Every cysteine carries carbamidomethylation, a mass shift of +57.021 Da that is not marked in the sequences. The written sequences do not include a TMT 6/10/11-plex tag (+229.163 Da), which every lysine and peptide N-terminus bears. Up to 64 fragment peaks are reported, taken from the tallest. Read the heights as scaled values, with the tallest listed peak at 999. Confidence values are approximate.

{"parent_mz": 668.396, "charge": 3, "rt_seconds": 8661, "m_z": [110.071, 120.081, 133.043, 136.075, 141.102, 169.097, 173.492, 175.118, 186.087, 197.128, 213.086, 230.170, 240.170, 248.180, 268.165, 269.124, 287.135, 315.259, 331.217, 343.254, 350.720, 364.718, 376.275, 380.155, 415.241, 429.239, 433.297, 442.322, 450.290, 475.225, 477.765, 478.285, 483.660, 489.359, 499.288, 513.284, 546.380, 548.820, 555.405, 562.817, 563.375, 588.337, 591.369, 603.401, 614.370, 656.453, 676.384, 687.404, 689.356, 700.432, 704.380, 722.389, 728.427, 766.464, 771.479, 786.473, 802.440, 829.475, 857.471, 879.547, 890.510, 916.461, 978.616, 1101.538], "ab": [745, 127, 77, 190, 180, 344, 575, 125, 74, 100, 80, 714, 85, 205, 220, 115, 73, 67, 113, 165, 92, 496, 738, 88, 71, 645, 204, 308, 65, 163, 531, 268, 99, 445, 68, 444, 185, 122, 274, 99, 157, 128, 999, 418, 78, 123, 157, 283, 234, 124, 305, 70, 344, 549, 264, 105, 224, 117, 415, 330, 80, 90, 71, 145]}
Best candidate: TFLHEPAVLYNLK, 99%
PTMs: only the fixed ones | Calculated monoisotopic mass: 2002.1657 Da | Measured neutral mass: 2002.166 Da | Order not shown by the fragments: none
Marked peaks: 110.07: immonium H, 120.08: immonium F, 136.08: immonium Y, 141.10: internal PA-28, 169.10: internal PA, 230.17: whole tag, 268.17: internal PAV, 331.22: b1, 364.72: b4(2+), 376.28: y1, 429.24: b5(2+), 450.29: a2, 477.77: b6(2+), 478.29: b2, 489.36: y2, 513.28: b7(2+), 562.82: b8(2+), 563.38: a3, 591.37: b3, 603.40: y3, 700.43: a4, 728.43: b4, 766.46: y4, 829.48: a5, 857.47: b5, 879.55: y5, 978.62: y6

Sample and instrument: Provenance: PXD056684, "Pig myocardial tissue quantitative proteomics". Taxonomy: Sus scrofa domesticus. Experimental condition: strain: Large White; material: myocardial tissue. Proteolytic enzyme: trypsin. Measured on Orbitrap Fusion (HCD).